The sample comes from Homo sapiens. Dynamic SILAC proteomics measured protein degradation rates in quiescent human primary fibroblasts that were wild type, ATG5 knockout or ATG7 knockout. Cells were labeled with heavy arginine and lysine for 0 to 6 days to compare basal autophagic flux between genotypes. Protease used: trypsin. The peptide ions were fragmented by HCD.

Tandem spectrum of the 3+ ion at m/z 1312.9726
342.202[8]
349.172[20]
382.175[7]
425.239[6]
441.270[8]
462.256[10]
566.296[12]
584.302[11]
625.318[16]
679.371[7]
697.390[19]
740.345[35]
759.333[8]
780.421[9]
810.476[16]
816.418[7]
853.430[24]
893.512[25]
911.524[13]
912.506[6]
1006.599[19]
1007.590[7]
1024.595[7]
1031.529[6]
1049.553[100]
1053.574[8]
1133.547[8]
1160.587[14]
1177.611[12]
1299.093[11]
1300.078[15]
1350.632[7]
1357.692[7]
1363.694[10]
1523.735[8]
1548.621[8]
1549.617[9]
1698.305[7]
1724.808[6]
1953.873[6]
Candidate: EGGVQLLLTIVDTPGFGDAVDNSNC[+57.0215]WQPVIDYIDSK as its M+1 isotope 90%
Molecular formula: C174H267N43O59S
Backbone bonds with an ion: 17 of 35
Protein: Septin-7 (SEPTIN7, Q16181)
Residues whose order the peaks leave open: E1-L6, V11-T13, P14-V20, D21-N22, S23-N24, P28-V29, D34-K36
Fragment matches: y3 (349.172) | y4 (462.256) | y5 (625.318) | y6 (740.345) | y7 (853.430) | y9 (1049.553) | y10 (1177.611) | y11 (1363.694) | y12 (1523.735) | y14 (1724.808) | y16 (1953.873) | y23^2 (1299.093) | b6 (584.302) | b7 (697.390) | b8 (810.476) | b9 (911.524) | b10 (1024.595) | y9-H2O (1031.529) | y10-NH3 (1160.587) | b6-H2O (566.296) | b7-H2O (679.371) | b9-H2O (893.512) | b10-H2O (1006.599) | b10-NH3 (1007.590) | internal-PVID (425.239)